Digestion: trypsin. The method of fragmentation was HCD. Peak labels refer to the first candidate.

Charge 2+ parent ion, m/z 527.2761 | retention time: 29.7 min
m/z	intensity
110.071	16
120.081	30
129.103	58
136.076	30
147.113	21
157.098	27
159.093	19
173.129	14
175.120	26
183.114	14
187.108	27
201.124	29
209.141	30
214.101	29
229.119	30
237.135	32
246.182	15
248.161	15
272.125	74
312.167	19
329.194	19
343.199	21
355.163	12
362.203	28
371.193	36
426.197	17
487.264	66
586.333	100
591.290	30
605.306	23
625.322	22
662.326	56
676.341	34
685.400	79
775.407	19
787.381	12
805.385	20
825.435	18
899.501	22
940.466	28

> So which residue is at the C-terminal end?
Lysine, K.

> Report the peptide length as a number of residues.
Residue count: 9.

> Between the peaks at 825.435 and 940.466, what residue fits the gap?
The peaks are 115.031 apart, matching aspartate (D) with residue mass 115.027.

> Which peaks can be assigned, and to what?
129.103: y1-H2O+, 136.076: immonium Y, 229.119: b2+, 201.124: a2+, 940.466: y8+, 625.322: y5+, 147.113: y1+, 825.435: y7+, 246.182: y2+

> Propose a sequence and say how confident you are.
LDSISYEVK
Certainty: 0.99
Apparently also in the isolation window: HVPEGAALEAGWNTK, charge 3, m/z 527.27; its peaks: 237.135: b2+, 248.161: y2+, 362.203: y3+, 591.290: b6+, 605.306: y5+, 662.326: b7+, 676.341: y6+, 805.385: y7+